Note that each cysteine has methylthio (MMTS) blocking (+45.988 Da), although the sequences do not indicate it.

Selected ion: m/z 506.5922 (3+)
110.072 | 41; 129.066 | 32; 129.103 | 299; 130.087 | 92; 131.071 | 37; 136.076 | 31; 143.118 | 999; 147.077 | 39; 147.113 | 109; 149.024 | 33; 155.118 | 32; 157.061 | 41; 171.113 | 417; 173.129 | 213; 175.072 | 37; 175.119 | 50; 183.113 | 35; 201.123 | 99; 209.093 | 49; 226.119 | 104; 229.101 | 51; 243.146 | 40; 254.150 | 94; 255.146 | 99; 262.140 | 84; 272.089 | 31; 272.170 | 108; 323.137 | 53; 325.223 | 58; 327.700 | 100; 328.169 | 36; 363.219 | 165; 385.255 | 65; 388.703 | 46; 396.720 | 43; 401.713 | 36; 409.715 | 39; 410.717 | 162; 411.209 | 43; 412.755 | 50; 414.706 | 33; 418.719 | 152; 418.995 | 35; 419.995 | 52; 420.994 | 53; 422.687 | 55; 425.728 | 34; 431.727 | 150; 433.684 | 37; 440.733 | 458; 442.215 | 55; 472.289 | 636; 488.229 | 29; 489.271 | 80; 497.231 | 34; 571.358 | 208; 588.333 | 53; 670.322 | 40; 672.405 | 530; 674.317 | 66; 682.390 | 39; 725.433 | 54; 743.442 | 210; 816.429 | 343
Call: GLSSDNKPMVNLDK (confidence 0.90)
Calculated mass: 1516.7555 Da
Precursor error: -0.5 ppm
Share of listed intensity explained: 34%
Bonds covered: 6 of 13
Taxon: Homo sapiens
Peaks accounted for: 129.103 -> y1-H2O; 130.087 -> y1-NH3; 143.118 -> a2; 147.113 -> y1; 171.113 -> b2; 262.140 -> y2; 328.169 -> int(PMV); 442.215 -> int(PMVN); 489.271 -> y4; 588.333 -> y5; 670.322 -> int(PMVNLD); 816.429 -> y7

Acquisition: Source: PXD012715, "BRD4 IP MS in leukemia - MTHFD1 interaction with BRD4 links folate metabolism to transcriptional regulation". The sample was prepared from Homo sapiens. Conditions of this sample: material: nuclear extract of leukemia cells; extract: BRD4 immunopurification, on-bead digest. Proteolysis: trypsin. Acquisition details: instrument Q Exactive, fragmentation HCD.